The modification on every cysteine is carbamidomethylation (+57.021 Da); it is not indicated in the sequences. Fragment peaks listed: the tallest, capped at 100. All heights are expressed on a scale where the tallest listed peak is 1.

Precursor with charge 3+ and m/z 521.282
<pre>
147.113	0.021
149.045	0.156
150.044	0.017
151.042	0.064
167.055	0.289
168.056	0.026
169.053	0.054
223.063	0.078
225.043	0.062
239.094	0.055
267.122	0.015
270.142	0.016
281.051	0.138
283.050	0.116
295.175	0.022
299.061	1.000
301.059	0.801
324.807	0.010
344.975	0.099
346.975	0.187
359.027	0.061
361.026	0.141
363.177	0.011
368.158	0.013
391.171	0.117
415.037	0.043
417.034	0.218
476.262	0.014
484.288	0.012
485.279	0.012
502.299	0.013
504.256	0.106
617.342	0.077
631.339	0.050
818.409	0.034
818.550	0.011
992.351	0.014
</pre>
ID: [Gln->pyro-Glu]-QAAHIISNLEQQVK (90%)
Mods: cyclisation to pyroglutamate on the N-terminus | Explained intensity: 11% | Backbone bonds with an ion: 7 of 13 | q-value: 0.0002 | From protein: Nucleolar protein 16 (nol-16, Q94402) | Residues: 105-118 | Species: Caenorhabditis elegans
Marked peaks: 147.113 (y1) | 363.177 (a4) | 391.171 (b4) | 476.262 (a5) | 484.288 (y4-H2O) | 485.279 (y4-NH3) | 502.299 (y4) | 504.256 (b5) | 617.342 (b6) | 631.339 (y5) | 818.409 (b8)

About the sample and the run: Organism(s): Caenorhabditis elegans. Recorded for this sample: material: whole worm lysate, RNA bait pulldown; time: gravid adult; medium: NGM plates with E. coli HB101. Digestion was done with trypsin. MS used: Q Exactive. Peaks come from MaxQuant's processed lists, in which most multiply charged fragments are given as 1+.